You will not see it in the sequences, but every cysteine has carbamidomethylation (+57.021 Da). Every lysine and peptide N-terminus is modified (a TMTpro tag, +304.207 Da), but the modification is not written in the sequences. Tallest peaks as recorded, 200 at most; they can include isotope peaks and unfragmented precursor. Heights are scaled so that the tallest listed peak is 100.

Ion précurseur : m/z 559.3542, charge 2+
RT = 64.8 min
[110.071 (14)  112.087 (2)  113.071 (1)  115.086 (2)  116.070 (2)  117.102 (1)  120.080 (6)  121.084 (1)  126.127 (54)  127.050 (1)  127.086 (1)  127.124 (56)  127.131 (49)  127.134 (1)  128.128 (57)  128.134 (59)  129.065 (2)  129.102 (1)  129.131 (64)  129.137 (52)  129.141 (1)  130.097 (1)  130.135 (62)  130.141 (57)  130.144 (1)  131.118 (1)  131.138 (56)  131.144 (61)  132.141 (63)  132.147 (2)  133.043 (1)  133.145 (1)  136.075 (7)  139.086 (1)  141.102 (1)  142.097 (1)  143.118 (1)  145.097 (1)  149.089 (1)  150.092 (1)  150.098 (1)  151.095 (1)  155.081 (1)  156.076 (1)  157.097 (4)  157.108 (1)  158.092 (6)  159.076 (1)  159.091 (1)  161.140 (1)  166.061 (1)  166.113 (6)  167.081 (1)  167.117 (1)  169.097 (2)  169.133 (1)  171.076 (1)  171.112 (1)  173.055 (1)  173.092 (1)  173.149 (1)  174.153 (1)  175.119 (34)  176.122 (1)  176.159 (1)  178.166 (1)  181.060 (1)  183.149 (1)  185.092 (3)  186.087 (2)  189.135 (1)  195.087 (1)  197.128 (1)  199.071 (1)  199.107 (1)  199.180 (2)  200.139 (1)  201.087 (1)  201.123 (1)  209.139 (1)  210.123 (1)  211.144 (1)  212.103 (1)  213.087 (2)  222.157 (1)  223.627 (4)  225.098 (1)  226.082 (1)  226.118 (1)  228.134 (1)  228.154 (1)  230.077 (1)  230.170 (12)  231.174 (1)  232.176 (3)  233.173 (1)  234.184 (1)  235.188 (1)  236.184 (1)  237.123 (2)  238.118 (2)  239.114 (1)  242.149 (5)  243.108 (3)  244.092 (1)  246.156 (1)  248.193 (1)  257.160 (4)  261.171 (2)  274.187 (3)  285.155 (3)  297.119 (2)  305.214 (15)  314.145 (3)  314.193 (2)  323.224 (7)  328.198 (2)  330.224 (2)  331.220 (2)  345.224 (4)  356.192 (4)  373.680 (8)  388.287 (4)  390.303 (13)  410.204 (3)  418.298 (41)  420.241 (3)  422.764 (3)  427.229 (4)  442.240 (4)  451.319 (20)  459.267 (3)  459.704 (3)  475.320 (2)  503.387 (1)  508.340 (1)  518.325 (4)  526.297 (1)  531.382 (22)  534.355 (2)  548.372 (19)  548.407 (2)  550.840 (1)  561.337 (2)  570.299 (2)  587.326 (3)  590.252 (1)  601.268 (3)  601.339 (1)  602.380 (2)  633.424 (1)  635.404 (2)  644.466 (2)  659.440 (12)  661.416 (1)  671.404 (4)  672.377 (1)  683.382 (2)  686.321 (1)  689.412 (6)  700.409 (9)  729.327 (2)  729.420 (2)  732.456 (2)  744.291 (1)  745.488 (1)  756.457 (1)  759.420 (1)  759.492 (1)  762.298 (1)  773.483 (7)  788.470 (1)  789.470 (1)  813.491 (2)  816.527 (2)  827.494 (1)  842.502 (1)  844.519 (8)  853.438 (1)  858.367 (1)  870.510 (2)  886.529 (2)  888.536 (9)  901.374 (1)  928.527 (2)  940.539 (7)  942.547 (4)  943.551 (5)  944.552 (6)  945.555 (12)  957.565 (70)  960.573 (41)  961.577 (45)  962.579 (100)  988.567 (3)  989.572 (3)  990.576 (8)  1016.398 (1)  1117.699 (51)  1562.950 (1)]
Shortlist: {"ILQNAVR": 0.99}
Molecular formula: C43[13C]7H89N13[15N]2O13 | Monoisotopic mass: 1116.6940 Da | Precursor mass error: -0.1 ppm | Matched intensity: 61% | Protein match: Cleavage and polyadenylation specificity factor subunit 1 (Cpsf1, Q9EPU4) | Residues: 1388-1394 | Observed mass: 1116.694 Da
Assigned peaks: 112.09 R-NH3 immonium, 126.13 reporter, 127.12 reporter, 127.13 reporter, 127.13 reporter, 128.13 reporter, 128.13 reporter, 129.13 reporter, 129.14 reporter, 129.14 reporter, 130.14 reporter, 130.14 reporter, 130.14 reporter, 131.14 reporter, 131.14 reporter, 132.14 reporter, 132.15 reporter, 133.15 reporter, 157.11 y1-H2O, 158.09 y1-NH3, 175.12 y1, 176.12 y1 M+1, 257.16 y2-NH3, 274.19 y2, 285.16 NAV internal, 305.21 whole tag, 314.15 QNA internal, 328.20 y3-NH3, 345.22 y3, 356.19 LQN internal, 390.30 a1, 418.30 b1, 427.23 LQNA internal, 442.24 y4-NH3, 459.27 y4, 503.39 a2, 531.38 b2, 550.84 parent-NH3^2, 570.30 y5-NH3, 587.33 y5, 659.44 b3, 683.38 y6-NH3, 700.41 y6, 745.49 a4, 756.46 b4-NH3, 773.48 b4, 816.53 a5, 827.49 b5-NH3, 844.52 b5, 1117.70 parent

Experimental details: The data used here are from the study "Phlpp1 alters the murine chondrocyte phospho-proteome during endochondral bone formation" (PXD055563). The biological source of the sample is Mus musculus. Sample details: material: chondrocytes; extract: total protein (unenriched); fraction: 12. Digestion enzyme: trypsin. Acquired on Orbitrap Fusion Lumos.